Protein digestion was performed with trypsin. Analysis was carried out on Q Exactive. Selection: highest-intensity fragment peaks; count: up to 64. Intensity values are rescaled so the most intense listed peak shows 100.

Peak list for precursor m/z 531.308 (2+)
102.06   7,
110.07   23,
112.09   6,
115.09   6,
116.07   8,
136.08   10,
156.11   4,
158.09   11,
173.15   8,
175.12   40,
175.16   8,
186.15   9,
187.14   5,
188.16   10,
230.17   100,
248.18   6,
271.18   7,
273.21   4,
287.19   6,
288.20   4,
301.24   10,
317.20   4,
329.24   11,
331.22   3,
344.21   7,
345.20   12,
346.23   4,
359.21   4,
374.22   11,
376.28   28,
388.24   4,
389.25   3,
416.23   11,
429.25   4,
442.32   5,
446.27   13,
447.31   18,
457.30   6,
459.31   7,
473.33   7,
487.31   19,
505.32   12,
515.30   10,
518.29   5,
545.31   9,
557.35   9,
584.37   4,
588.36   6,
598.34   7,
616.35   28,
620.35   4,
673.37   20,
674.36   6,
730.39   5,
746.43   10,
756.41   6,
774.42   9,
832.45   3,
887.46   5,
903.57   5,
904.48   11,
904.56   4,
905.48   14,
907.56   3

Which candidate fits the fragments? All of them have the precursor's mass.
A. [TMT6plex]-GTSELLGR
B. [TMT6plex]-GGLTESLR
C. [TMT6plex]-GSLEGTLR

Best fit: C
Matched b and y ions by option: 3 for A, 6 for B and 10 for C.

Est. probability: 99%
What each peak is:
imm. E: 102.06
imm. R-NH3: 112.09
y1-NH3: 158.09
y1: 175.12
intact tag: 230.17
y2-NH3: 271.18
b1: 287.19
y2: 288.20
a2: 346.23
b2: 374.22
y3: 389.25
y4-NH3: 429.25
y4: 446.27
a3: 459.31
b3: 487.31
a4: 588.36
b4-H2O: 598.34
b4: 616.35
b5: 673.37
a6: 746.43
b6-H2O: 756.41
b6: 774.42